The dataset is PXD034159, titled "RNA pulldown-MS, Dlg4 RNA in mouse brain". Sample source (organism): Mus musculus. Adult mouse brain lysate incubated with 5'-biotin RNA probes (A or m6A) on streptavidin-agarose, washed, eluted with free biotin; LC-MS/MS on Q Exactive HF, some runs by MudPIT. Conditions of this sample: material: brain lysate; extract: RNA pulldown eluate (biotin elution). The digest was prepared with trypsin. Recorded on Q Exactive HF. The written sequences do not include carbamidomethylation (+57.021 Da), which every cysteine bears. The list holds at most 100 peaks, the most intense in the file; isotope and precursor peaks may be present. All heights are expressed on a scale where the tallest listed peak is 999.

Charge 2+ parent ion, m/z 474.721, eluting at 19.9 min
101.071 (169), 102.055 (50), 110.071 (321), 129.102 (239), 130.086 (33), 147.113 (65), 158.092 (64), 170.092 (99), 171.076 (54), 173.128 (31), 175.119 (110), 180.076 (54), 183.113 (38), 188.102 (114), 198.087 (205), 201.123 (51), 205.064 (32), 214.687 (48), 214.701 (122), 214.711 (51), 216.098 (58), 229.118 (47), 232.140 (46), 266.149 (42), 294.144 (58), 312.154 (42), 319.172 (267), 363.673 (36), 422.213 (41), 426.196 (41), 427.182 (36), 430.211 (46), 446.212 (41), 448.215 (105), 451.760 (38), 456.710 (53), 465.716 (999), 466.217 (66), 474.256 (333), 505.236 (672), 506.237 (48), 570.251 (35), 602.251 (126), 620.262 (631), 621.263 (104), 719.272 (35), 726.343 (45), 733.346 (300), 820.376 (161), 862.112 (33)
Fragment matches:
mz,ion
101.071,a1+
102.055,imm E
158.092,y1-NH3+
173.128,int SL-CO
175.119,y1+
183.113,int SL-H2O
188.102,a2+
198.087,b2-H2O+
201.123,int SL
216.098,b2+
229.118,int LD
232.140,y2+
312.154,b3-NH3+
319.172,y3+
426.196,b4-H2O+
427.182,b4-NH3+
448.215,y4+
465.716,parent-H2O++
466.217,parent-H2O++ iso1
505.236,y5+
506.237,y5+ iso1
602.251,y6-H2O+
620.262,y6+
621.263,y6+ iso1
733.346,y7+
820.376,y8+
Suggested sequence: QSLDGESGR [0.99]
Modifications: none | Chemical formula: C36H61N13O17 | Theoretical neutral mass: 947.4308 Da | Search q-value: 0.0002 | Species: Mus musculus | Measured neutral mass: 947.427 Da | Residues the ladder does not order: none